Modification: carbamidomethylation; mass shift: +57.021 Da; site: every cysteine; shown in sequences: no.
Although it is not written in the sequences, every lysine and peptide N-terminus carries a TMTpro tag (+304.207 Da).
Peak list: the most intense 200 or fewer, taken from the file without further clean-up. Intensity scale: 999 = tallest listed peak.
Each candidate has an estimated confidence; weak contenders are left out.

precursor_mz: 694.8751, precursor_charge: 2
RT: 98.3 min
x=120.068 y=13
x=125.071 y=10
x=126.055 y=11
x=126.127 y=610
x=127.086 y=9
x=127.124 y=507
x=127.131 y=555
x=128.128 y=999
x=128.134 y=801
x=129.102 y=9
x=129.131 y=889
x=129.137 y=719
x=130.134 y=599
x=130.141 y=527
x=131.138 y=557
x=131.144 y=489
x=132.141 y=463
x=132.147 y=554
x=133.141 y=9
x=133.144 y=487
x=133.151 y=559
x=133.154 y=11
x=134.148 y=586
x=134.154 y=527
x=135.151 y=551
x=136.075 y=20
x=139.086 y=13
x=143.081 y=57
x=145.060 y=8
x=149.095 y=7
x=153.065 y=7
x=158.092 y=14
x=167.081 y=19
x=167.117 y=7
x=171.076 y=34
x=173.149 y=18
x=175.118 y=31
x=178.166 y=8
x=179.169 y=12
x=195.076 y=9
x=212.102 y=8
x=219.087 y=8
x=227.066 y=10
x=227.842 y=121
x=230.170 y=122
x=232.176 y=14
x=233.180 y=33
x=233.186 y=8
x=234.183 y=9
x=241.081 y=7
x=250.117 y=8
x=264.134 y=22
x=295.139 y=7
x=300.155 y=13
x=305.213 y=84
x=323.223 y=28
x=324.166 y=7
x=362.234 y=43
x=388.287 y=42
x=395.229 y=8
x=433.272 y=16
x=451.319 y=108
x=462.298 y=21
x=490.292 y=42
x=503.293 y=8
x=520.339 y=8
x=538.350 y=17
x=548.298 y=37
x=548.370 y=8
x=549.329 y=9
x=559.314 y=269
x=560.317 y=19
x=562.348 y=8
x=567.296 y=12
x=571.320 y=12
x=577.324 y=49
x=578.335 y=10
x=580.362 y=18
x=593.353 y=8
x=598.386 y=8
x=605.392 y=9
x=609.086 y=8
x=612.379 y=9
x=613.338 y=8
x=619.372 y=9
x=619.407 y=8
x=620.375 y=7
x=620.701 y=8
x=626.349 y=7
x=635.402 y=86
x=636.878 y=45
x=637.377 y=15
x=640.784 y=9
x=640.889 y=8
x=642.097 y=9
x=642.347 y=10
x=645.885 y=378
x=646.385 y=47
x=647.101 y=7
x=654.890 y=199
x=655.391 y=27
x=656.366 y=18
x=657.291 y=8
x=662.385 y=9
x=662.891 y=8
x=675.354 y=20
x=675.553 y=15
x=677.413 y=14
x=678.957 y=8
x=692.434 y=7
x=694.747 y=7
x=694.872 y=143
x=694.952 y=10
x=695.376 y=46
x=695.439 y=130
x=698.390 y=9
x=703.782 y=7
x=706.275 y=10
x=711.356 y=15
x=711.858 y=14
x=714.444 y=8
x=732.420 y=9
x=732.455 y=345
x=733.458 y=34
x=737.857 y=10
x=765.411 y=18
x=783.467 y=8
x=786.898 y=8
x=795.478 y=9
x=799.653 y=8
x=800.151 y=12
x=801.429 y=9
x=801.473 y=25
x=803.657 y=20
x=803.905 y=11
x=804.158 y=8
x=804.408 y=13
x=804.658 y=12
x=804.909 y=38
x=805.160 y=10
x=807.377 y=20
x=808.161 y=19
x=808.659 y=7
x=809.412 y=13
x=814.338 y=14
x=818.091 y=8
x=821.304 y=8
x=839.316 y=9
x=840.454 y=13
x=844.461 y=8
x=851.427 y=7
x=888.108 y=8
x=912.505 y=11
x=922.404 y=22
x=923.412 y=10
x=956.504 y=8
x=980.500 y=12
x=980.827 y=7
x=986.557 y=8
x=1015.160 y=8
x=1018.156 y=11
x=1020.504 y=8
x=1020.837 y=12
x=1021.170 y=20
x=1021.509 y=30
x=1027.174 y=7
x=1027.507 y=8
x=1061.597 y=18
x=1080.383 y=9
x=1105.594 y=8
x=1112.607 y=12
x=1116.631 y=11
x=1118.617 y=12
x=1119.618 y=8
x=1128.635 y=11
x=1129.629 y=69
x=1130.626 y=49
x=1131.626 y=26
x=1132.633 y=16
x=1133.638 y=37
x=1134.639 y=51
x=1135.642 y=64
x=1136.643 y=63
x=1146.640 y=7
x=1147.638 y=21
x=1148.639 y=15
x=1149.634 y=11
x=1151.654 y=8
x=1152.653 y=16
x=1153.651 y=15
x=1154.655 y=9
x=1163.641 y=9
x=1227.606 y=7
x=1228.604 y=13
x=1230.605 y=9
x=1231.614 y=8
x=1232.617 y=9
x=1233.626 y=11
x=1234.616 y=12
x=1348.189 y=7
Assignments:
126.13	reporter
127.12	reporter
127.13	reporter
128.13	reporter
128.13	reporter
129.13	reporter
129.14	reporter
130.13	reporter
130.14	reporter
131.14	reporter
131.14	reporter
132.14	reporter
132.15	reporter
133.14	reporter
133.14	reporter
133.15	reporter
133.15	reporter
134.15	reporter
134.15	reporter
135.15	reporter
305.21	tag ion
362.23	b1
451.32	y1
462.30	a2
490.29	b2
520.34	y2-H2O
538.35	y2
559.31	b3-H3PO4
560.32	b3-H3PO4 isotope
635.40	y3
645.89	precursor-H3PO4++
646.39	precursor-H3PO4++ isotope
656.37	b4-H3PO4
657.29	b3
694.87	precursor++
695.38	precursor++ isotope
714.44	y4-H2O
732.46	y4
733.46	y4 isotope
801.47	y5-H3PO4
840.45	b6-H3PO4
1027.51	y6
Match: GQS[Phospho]PPSK (99%)
Mods: phosphorylation on S3
Elemental formula: C45[13C]14H100N11[15N]4O20P
Calculated mass: 1387.7358 Da
Intensity explained: 82%
Protein: Misshapen-like kinase 1 (MINK1, Q8N4C8)
Protein positions: 925-931
Species: Homo sapiens
Observed mass: 1387.736 Da

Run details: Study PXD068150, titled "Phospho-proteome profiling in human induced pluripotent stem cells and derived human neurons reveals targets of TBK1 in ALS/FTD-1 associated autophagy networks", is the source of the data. Biological source: Homo sapiens. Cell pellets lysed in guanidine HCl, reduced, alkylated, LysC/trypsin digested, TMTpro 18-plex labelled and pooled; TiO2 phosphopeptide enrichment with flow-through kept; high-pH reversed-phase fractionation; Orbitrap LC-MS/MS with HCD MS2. Sample details: method: TMTpro 18-plex, Orbitrap HCD MS2. Peptides were produced with trypsin as the protease. The spectra were recorded with HCD fragmentation.